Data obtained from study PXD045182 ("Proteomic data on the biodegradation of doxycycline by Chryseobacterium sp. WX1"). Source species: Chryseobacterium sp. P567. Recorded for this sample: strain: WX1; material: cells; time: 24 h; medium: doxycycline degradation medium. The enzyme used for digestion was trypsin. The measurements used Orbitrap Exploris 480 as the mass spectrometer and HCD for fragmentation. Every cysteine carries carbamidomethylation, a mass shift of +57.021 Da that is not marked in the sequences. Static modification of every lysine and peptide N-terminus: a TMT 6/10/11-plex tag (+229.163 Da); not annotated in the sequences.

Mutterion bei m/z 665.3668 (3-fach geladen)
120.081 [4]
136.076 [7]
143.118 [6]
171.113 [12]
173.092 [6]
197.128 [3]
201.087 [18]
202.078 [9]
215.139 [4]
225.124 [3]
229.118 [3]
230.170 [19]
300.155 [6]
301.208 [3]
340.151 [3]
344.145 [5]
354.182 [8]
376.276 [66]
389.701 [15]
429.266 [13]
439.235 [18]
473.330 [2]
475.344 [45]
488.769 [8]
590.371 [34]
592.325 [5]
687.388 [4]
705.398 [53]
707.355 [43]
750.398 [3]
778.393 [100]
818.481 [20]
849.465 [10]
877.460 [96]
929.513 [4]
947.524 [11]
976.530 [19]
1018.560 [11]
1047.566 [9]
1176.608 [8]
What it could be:
* AQYDAVVAELDDVK (0.99)
Modified residues: only the fixed ones | Precursor error: +0.6 ppm | Precursor neutral mass: 1993.079 Da | Stretches of unproven order: none
Peak annotations: imm(Y) (136.076), AV-CO internal (143.118), AV internal (171.113), AE-CO internal (173.092), AE internal (201.087), LD internal (229.118), cleaved tag (230.170), VAE internal (300.155), b1 (301.208), LDD internal (344.145), y1 (376.276), b2 (429.266), y2 (475.344), y3 (590.371), b3 (592.325), y4-H2O (687.388), y4 (705.398), b4 (707.355), a5 (750.398), b5 (778.393), y5 (818.481), a6 (849.465), b6 (877.460), y6-H2O (929.513), y6 (947.524), b7 (976.530), y7 (1018.560), b8 (1047.566), b9 (1176.608)